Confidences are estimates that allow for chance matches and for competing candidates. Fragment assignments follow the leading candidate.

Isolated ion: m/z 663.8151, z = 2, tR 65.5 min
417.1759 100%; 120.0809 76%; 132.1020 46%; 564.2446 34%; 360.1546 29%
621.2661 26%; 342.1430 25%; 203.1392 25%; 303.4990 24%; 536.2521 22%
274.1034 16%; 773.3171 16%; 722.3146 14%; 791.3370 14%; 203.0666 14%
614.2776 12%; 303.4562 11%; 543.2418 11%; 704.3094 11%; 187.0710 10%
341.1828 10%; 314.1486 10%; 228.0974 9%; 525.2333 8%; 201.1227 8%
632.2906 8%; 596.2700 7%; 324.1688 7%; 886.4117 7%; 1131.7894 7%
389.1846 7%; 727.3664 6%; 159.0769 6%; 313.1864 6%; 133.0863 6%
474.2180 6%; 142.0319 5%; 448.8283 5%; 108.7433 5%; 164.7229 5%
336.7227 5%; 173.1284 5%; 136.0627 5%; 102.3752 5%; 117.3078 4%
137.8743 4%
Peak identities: 132.1020 y1, 203.1392 y2, 360.1546 b3, 417.1759 b4, 564.2446 b5, 621.2661 b6, 722.3146 b7, 342.1430 b3-H2O, 704.3094 b7-H2O, 791.3370 b8-H2O, 389.1846 a4, 536.2521 a5, 159.0769 GT internal, 173.1284 SI-CO internal, 187.0710 DA internal, 201.1227 SI internal, 203.0666 SD internal, 274.1034 SDA internal, 120.0809 imm F
Call: [Gln->pyro-Glu]-QTFGFGTSISDAL
Est. probability: 99%
Alternative assignments: nothing close
Mass error: +1.3 ppm; Explained intensity: 69%; Measured neutral mass: 1325.616 Da; Stretches of unproven order: Q1-F3, S8-D11

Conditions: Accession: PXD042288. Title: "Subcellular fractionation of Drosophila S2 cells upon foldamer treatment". The sample was obtained from Drosophila melanogaster. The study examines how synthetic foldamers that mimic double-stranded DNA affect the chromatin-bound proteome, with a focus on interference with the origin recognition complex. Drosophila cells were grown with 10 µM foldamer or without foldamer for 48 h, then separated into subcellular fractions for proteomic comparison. Sample conditions: material: cultured cells; medium: Schneider's Drosophila medium; time: 48 h. Digested with trypsin. The measurements used Q Exactive HF as the mass spectrometer and HCD for fragmentation.